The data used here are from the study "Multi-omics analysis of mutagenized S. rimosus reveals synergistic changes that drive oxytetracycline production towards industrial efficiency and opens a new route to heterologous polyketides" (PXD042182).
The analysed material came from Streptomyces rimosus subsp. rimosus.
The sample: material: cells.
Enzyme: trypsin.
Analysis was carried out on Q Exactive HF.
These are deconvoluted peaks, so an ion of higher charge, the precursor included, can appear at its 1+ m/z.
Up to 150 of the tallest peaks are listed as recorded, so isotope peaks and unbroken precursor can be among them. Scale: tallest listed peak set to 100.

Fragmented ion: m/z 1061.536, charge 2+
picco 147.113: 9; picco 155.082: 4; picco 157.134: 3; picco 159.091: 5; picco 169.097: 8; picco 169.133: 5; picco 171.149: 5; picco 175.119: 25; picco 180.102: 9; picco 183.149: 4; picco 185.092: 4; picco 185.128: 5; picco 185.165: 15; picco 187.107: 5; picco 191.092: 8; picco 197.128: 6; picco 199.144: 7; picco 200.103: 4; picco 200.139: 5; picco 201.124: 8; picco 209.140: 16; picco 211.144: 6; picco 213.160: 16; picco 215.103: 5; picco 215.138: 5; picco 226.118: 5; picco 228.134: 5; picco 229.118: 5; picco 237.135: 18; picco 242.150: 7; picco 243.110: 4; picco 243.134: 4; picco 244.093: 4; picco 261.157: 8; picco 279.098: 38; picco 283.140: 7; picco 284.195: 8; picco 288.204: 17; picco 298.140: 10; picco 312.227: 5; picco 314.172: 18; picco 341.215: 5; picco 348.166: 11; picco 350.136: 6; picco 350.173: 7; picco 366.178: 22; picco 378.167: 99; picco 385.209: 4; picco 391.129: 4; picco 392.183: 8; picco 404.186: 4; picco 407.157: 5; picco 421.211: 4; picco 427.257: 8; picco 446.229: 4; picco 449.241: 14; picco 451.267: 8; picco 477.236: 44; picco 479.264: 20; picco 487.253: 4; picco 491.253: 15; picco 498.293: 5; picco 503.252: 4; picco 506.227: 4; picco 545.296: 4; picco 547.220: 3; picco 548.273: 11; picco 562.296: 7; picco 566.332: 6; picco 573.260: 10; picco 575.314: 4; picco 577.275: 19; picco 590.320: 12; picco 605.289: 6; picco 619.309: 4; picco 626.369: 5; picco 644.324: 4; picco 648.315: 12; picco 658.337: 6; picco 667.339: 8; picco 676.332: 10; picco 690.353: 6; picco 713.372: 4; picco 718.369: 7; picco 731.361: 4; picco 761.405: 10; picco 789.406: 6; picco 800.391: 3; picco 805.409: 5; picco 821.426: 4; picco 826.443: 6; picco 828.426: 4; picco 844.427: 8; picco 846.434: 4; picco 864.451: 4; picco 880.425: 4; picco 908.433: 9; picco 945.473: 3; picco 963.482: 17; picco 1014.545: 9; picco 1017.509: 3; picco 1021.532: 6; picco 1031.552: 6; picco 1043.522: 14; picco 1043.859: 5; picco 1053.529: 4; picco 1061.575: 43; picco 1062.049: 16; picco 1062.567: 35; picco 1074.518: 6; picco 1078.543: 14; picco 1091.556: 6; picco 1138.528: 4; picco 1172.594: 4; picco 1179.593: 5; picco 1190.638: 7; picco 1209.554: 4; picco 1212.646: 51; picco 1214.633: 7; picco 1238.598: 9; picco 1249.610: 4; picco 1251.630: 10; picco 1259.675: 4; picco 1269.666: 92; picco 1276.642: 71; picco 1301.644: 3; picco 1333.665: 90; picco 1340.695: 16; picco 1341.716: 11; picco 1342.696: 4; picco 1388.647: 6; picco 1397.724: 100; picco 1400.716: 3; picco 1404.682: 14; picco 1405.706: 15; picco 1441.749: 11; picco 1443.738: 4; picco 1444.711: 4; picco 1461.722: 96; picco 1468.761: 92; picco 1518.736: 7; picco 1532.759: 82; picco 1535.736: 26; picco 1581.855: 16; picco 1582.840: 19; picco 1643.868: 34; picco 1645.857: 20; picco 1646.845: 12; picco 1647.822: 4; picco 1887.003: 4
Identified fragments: y1 = 175.119 | y2 = 288.204 | y4 = 577.275 | y5 = 648.315 | y6 = 761.405 | y7 = 908.433 | y8 = 1021.532 | y9 = 1078.543 | y10 = 1179.593 | y11 = 1276.642 | y12 = 1333.665 | y12++ = 667.339 | y13 = 1404.682 | y14 = 1461.722 | y14++ = 731.361 | y15 = 1532.759 | y16 = 1645.857 | b2 = 279.098 | b3 = 378.167 | b4 = 477.236 | b5 = 590.320 | b7 = 718.369 | b8 = 789.406 | b9 = 846.434 | b13 = 1214.633 | y9-CH4SO = 1014.545 | y11-CH4SO = 1212.646 | y12-CH4SO = 1269.666 | y12-H2O++ = 658.337 | y13-CH4SO = 1340.695 | y14-CH4SO = 1397.724 | y14-NH3 = 1444.711 | y15-CH4SO = 1468.761 | y16-CH4SO = 1581.855 | y17-NH3++ = 864.451 | b9-H2O = 828.426 | a3 = 350.173 | a4 = 449.241 | GP internal = 155.082 | IA-CO internal = 157.134 | VV-CO internal = 171.149 | IA internal = 185.128 | VI-CO internal = 185.165 | DV-CO internal = 187.107 | VV internal = 199.144 | AGA internal = 200.103 | VI internal = 213.160 | DV internal = 215.103 | EL-CO internal = 215.138 | AGP internal = 226.118 | IAG internal = 242.150 | EL internal = 243.134 | GAGP internal = 283.140 | VVI internal = 312.227 | DVV internal = 314.172 | DVVI internal = 427.257
Candidate: YDVVIAGAGPTGLM(ox)LAC(cam)ELR
ID confidence: 99%
Other candidates: none in contention
Modified residues: oxidation on M14 and carbamidomethylation on C17
Formula: C92H152N24O29S2
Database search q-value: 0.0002
Source protein: Pentachlorophenol 4-monooxygenase (pcpB4, A0ABY3YST9)
Taxon: Streptomyces rimosus